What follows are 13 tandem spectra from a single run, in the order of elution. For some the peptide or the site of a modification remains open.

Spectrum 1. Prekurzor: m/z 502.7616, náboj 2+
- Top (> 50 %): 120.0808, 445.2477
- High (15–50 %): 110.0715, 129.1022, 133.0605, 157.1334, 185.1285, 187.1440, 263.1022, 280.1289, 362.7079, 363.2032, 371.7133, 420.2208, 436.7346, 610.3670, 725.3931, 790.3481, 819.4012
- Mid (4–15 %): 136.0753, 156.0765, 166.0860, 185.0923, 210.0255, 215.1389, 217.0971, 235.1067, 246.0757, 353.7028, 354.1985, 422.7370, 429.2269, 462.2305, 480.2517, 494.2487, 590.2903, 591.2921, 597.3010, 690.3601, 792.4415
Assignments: 166.0860 -> y1, 280.1289 -> y2, 792.4415 -> y6, 445.2477 -> y7++, 597.3010 -> b5, 725.3931 -> b6, 363.2032 -> b6++, 420.2208 -> b7++, 263.1022 -> y2-NH3, 436.7346 -> y7-NH3++, 354.1985 -> b6-H2O++, 185.0923 -> a2, 494.2487 -> parent-NH3++, 610.3670 -> int. PERVK, 120.0808 -> F immonium
What it could be: {"DPERVKNF": "fairly confident, 90%"}
Elemental formula: C44H69N13O14; Theoretical neutral mass: 1003.5087 Da; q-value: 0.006; From protein: Clathrin heavy chain 1 (CLTC, Q00610); Location: 755-762

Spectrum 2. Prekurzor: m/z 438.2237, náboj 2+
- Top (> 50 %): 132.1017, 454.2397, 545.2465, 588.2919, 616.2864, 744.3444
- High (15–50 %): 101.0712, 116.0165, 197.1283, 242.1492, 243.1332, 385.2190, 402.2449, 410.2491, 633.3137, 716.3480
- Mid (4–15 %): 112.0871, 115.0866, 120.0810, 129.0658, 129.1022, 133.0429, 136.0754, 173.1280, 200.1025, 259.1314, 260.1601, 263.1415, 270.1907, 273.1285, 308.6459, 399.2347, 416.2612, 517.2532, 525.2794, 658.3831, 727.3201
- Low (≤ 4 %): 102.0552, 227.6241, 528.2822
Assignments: 132.1017 -> y1, 260.1601 -> y2, 270.1907 -> b2, 385.2190 -> b3, 545.2465 -> b4, 273.1285 -> b4++, 616.2864 -> b5, 308.6459 -> b5++, 744.3444 -> b6, 242.1492 -> y2-H2O, 243.1332 -> y2-NH3, 727.3201 -> b6-NH3, 517.2532 -> a4, 588.2919 -> a5, 716.3480 -> a6, 200.1025 -> int. AQ, 101.0712 -> Q immonium, 112.0871 -> R-NH3 immonium, 133.0429 -> C(cam) immonium
What it could be: {"RLDC[Carbamidomethyl]AQL": "fairly confident, 85%"}
Elemental formula: C35H62N12O12S; Theoretical neutral mass: 874.4331 Da; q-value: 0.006; From protein: 2',3'-cyclic-nucleotide 3'-phosphodiesterase (CNP, P09543); Location: 155-161

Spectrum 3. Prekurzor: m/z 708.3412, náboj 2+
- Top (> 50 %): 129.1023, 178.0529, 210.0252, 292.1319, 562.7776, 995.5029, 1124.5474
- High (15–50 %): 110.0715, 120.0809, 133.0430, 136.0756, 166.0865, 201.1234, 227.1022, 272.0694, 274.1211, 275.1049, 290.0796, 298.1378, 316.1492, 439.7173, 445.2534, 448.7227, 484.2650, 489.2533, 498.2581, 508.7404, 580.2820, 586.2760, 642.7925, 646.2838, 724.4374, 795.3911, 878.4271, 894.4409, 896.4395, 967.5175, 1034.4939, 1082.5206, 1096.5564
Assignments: nothing assigned
What it could be: unassigned

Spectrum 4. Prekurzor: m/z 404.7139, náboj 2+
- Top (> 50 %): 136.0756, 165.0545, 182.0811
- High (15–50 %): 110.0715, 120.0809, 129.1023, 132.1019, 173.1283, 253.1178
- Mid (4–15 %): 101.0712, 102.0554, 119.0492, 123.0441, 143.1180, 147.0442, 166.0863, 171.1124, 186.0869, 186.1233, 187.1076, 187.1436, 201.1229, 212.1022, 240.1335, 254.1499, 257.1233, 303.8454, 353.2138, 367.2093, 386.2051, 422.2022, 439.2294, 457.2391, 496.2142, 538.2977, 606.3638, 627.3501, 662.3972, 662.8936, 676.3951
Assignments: 182.0811 -> y1, 253.1178 -> y2, 201.1229 -> b2, 386.2051 -> b4, 457.2391 -> b5, 627.3501 -> b7, 240.1335 -> b3-H2O, 439.2294 -> b5-H2O, 538.2977 -> b6-H2O, 173.1283 -> a2, 143.1180 -> int. AV-CO, 171.1124 -> int. AV, 186.0869 -> int. GQ, 257.1233 -> int. GQA, 101.0712 -> Q immonium, 136.0756 -> Y immonium
What it could be: {"TVGQAVAY": "fairly confident, 90%"}
Elemental formula: C36H57N9O12; Theoretical neutral mass: 807.4127 Da; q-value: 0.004; From protein: Prostaglandin reductase 3 (PTGR3, Q8N4Q0); Location: 116-123

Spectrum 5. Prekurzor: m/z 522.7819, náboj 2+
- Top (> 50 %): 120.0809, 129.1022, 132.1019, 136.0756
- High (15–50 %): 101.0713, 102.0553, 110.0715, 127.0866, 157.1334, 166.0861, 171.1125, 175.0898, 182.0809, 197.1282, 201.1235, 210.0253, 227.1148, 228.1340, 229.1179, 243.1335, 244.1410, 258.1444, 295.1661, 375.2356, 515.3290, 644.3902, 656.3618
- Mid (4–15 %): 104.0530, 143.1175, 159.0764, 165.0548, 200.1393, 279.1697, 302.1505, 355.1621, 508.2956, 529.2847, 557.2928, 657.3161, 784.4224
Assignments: 132.1019 -> y1, 557.2928 -> b5, 656.3618 -> b6, 784.4224 -> b7, 243.1335 -> y2-H2O, 157.1334 -> a2, 101.0713 -> Q immonium, 102.0553 -> E immonium
What it could be: {"ALKDEVQEL": "fairly confident, 85%"}
Elemental formula: C45H77N11O17; Theoretical neutral mass: 1043.5499 Da; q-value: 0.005

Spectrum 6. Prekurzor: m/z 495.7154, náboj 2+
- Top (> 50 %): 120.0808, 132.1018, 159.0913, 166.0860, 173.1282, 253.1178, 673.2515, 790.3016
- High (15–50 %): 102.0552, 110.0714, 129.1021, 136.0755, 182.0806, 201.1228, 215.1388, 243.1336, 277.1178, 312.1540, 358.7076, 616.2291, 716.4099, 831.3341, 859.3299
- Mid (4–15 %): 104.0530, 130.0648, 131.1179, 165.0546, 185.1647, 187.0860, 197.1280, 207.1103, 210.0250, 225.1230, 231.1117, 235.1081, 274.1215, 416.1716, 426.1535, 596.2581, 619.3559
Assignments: 132.1018 -> y1, 616.2291 -> b5, 673.2515 -> b6, 859.3299 -> b7, 831.3341 -> a7, 159.0913 -> W immonium
What it could be: {"DRDNDGWL": "leaning, 65%"}

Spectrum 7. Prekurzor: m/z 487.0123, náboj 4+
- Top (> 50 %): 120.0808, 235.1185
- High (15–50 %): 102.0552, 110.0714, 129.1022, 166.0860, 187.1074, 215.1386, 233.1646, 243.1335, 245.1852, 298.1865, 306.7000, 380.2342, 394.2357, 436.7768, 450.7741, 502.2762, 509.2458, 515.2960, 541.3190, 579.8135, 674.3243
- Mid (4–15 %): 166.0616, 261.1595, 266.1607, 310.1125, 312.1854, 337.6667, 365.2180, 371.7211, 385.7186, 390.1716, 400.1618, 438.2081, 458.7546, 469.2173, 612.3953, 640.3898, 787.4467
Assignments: nothing assigned
What it could be: unidentified

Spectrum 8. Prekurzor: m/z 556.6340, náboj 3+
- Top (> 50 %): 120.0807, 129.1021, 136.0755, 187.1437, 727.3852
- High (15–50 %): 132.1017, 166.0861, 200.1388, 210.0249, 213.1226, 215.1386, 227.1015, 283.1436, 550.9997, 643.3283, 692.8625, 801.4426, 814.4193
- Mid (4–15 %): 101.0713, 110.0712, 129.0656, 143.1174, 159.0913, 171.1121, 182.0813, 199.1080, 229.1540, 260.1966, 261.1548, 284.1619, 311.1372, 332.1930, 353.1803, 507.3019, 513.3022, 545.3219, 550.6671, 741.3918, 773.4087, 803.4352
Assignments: 814.4193 -> y7, 727.3852 -> y13++, 215.1386 -> b2, 741.3918 -> b7, 187.1437 -> a2, 101.0713 -> Q immonium, 159.0913 -> W immonium
What it could be: {"TLGQRANIGGLREPW": "tentative, 55%"}

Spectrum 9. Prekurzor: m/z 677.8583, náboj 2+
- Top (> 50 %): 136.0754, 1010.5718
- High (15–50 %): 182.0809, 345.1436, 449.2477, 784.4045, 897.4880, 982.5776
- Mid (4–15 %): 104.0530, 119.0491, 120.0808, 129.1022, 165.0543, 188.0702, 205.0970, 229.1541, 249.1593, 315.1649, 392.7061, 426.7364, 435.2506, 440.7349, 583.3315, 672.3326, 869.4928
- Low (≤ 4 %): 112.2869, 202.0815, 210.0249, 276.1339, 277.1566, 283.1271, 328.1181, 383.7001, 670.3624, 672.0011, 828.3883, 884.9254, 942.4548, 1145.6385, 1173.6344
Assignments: 182.0809 -> y1, 345.1436 -> y2, 583.3315 -> b5, 670.3624 -> b6, 784.4045 -> b7, 392.7061 -> b7++, 897.4880 -> b8, 449.2477 -> b8++, 1010.5718 -> b9, 1173.6344 -> b10, 383.7001 -> b7-H2O++, 440.7349 -> b8-NH3++, 869.4928 -> a8, 982.5776 -> a9, 1145.6385 -> a10, 202.0815 -> int. SN, 249.1593 -> int. LY-CO, 277.1566 -> int. LY, 315.1649 -> int. SNL, 136.0754 -> Y immonium
What it could be: {"NNRVVSNLLYY": "confident, 99%"}
Elemental formula: C61H95N17O18; Theoretical neutral mass: 1353.7041 Da; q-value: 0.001; From protein: PRA1 family protein 3 (ARL6IP5, O75915); Location: 33-43

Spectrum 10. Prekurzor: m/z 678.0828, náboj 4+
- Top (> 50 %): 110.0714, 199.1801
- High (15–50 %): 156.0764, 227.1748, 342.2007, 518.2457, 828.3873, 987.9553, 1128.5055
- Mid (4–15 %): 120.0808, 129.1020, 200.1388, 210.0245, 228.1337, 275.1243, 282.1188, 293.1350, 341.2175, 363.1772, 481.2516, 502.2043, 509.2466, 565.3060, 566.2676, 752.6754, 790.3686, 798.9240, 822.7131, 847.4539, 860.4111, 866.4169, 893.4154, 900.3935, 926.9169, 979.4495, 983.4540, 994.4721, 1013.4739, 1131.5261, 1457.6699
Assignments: nothing assigned
What it could be: unknown

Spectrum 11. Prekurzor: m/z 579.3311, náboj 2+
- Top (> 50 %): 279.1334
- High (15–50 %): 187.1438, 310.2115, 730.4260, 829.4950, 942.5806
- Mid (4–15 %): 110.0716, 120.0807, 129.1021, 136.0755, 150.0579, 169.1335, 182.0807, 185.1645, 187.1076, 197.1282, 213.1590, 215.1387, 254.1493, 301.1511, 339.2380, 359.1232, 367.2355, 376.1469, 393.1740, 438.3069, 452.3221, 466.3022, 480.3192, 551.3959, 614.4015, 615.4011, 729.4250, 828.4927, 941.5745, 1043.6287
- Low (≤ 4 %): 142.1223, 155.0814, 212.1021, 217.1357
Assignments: 182.0807 -> y1, 279.1334 -> y2, 393.1740 -> y3, 367.2355 -> b4, 480.3192 -> b5, 376.1469 -> y3-NH3, 339.2380 -> a4, 452.3221 -> a5, 254.1493 -> int. GPV, 301.1511 -> int. SVN, 310.2115 -> int. PVL, 136.0755 -> Y immonium
What it could be: {"IGPVLVSVNPY": "fairly confident, 95%"}
Elemental formula: C55H88N12O15; Theoretical neutral mass: 1156.6492 Da; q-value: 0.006; From protein: Unconventional myosin-Ic (MYO1C, O00159); Location: 80-90

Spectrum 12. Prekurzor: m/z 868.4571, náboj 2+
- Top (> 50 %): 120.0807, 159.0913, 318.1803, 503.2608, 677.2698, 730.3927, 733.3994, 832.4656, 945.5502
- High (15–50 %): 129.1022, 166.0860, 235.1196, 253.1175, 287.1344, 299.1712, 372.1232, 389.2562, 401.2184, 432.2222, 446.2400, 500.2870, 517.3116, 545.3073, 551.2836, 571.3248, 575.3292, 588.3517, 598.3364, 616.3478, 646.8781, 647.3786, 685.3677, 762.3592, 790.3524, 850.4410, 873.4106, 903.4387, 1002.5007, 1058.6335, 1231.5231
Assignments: nothing assigned
What it could be: unidentified

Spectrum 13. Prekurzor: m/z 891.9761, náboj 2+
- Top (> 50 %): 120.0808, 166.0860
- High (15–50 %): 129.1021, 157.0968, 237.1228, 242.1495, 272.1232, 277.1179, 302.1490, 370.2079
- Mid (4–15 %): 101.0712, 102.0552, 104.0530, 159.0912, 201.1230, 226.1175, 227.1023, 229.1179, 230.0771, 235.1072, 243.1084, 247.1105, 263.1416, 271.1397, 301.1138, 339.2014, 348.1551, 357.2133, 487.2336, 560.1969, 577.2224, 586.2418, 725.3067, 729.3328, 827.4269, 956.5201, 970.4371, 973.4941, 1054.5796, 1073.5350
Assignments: 263.1416 -> y2, 956.5201 -> y8, 242.1495 -> b2, 370.2079 -> b3, 827.4269 -> b7, 487.2336 -> y4-H2O, 101.0712 -> Q immonium, 102.0552 -> E immonium, 104.0530 -> M immonium
What it could be: {"LQQITENPQLIQNML": "fairly confident, 85%"}
Elemental formula: C77H131N21O25S; Theoretical neutral mass: 1781.9346 Da; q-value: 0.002; From protein: Ubiquilin-2 (UBQLN2, Q9UHD9); Location: 373-387

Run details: Sample origin: Homo sapiens. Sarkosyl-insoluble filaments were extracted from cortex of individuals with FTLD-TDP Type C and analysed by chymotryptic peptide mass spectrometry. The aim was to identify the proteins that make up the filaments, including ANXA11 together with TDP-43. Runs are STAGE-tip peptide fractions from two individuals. Experimental condition: material: prefrontal cortex, sarkosyl-insoluble filament extract; clinical group: FTLD-TDP type C; extract: sarkosyl-insoluble, chymotrypsin digest; fraction: 1. Digestion enzyme: chymotrypsin. Tandem mass spectra were obtained on Q Exactive Plus by means of HCD fragmentation.